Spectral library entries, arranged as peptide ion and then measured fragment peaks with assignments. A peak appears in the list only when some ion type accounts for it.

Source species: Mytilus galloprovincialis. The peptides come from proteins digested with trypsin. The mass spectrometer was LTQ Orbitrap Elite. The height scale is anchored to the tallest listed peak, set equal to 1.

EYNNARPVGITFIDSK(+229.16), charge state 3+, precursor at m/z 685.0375
'120.081','0.79' [imm F]
'136.076','0.25' [imm Y]
'169.134','0.06' [int. PV-CO]
'197.129','0.05' [int. PV]
'221.129','0.27' [int. TF-CO]
'230.170','0.32' [intact tag]
'249.124','0.05' [int. TF]
'254.150','0.12' [int. PVG]
'265.119','0.40' [a(2)+]
'275.104','0.05' [b(2)-H2O+]
'376.277','0.17' [y(1)+]
'389.147','0.06' [b(3)-H2O+]
'463.308','0.60' [y(2)+]
'560.325','0.04' [y(3)-H2O+]
'578.335','1.00' [y(3)+]
'691.420','0.35' [y(4)+]
'730.332','0.07' [b(6)-H2O+]
'748.342','0.10' [b(6)+]
'838.491','0.09' [y(5)+]
'939.537','0.06' [y(6)+]
'973.488','0.10' [a(9)+]
'983.470','0.19' [b(9)-H2O+]
'1001.480','0.32' [b(9)+]
'1086.568','0.36' [a(10)+]
'1114.564','0.12' [b(10)+]
'1187.619','0.26' [a(11)+]
'1197.604','0.19' [b(11)-H2O+]
'1215.619','0.10' [b(11)+]
Match probability: 99%

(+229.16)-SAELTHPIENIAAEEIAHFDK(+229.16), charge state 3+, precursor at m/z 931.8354
'110.071','0.71' [imm H]
'183.149','0.28' [int. PI-CO]
'209.103','0.07' [int. AH]
'211.145','0.13' [int. PI]
'230.170','0.30' [intact tag]
'285.134','0.04' [int. HF]
'289.208','0.06' [a(1)+]
'340.186','0.13' [int. PIE]
'376.277','0.29' [y(1)+]
'388.239','0.04' [b(2)+]
'401.167','0.04' [int. AAEE]
'434.740','0.04' [b(6)++]
'454.231','0.12' [int. PIEN]
'489.290','0.05' [a(3)+]
'491.301','0.15' [y(2)+]
'517.282','0.42' [b(3)+]
'602.371','0.08' [a(4)+]
'630.366','0.32' [b(4)+]
'638.372','0.47' [y(3)+]
'703.422','0.10' [a(5)+]
'713.405','0.20' [b(5)-H2O+]
'731.415','1.00' [b(5)+]
'775.430','0.35' [y(4)+]
'840.474','0.26' [a(6)+]
'846.468','0.27' [y(5)+]
'850.466','0.08' [b(6)-H2O+]
'868.472','0.55' [b(6)+]
'1207.659','0.05' [b(9)+]
'1288.667','0.09' [y(9)+]
'1359.716','0.07' [y(10)+]
Match probability: 99%

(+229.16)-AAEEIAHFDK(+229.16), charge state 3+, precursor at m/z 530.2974
'102.054','0.17' [imm E]
'110.071','1.00' [imm H]
'120.081','0.13' [imm F]
'230.170','0.34' [intact tag]
'301.208','0.10' [b(1)+]
'372.243','0.19' [b(2)+]
'376.276','0.60' [y(1)+]
'491.303','0.29' [y(2)+]
'501.287','0.19' [b(3)+]
'602.336','0.18' [a(4)+]
'630.331','0.74' [b(4)+]
'638.370','0.35' [y(3)+]
'715.422','0.09' [a(5)+]
'743.415','0.21' [b(5)+]
'814.450','0.24' [b(6)+]
Match probability: 99%

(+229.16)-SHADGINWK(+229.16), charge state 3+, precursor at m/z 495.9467
'110.071','0.30' [imm H]
'159.092','0.35' [imm W]
'187.072','0.06' [int. AD]
'228.134','0.06' [int. IN]
'230.170','0.71' [intact tag]
'289.207','0.11' [a(1)+]
'317.202','0.32' [b(1)+]
'320.666','0.09' [b(4)++]
'376.275','1.00' [y(1)+]
'426.266','0.21' [a(2)+]
'436.250','0.07' [b(2)-H2O+]
'454.261','0.95' [b(2)+]
'525.299','0.14' [b(3)+]
'562.353','0.56' [y(2)+]
'622.312','0.05' [b(4)-H2O+]
'640.324','0.77' [b(4)+]
'659.371','0.32' [y(3)-NH3+]
'676.397','0.50' [y(3)+]
'697.347','0.91' [b(5)+]
Match probability: 99%